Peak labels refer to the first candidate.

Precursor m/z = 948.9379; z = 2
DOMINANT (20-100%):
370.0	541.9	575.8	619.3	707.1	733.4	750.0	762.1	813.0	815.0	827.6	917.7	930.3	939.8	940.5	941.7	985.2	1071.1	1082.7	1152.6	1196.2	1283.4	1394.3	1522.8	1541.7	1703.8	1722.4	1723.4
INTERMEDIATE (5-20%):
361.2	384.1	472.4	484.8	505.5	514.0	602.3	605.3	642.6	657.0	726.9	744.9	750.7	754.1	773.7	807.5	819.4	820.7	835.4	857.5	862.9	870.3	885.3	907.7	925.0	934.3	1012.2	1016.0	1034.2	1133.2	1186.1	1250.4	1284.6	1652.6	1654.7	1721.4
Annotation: 619.3 y5, 750.0 y6 +M, 1152.6 y9 +C[+57.0215]EI, 1283.4 y10 +M, 707.1 y11(2+) +E, 1541.7 y12 +E, 1654.7 y13 +I, 827.6 y13(2+), 1034.2 b8, 1722.4 b14, 1250.4 a10, 939.8 p-H2O(2+), 1723.4 b14 M+1
Candidate: EIIEEMC[+57.0215]EIMNSKDR (very high)
Modified residues: carbamidomethylation on C7
Mass error: +9.8 ppm
Explained intensity: 30%
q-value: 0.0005
Taxon: Trichococcus patagoniensis
Measured neutral mass: 1895.861 Da
Residues the ladder does not order: E1-I2, C7-E8, N11-D14

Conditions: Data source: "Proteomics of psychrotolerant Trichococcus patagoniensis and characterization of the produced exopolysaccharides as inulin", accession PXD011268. Source organism: Trichococcus patagoniensis. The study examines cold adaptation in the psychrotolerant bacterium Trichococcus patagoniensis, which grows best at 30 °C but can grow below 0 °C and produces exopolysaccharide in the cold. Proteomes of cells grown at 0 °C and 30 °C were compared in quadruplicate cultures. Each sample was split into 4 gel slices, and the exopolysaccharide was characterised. Recorded for this sample: strain: DSM 18806T; material: cells; treatment: growth at 30 °C; extract: French press lysate, in-gel tryptic digest; fraction: gel slice c. Protease for the digest: trypsin. Spectra were recorded on LTQ Orbitrap using CID fragmentation. Expect fragment mass errors of up to 0.5 m/z.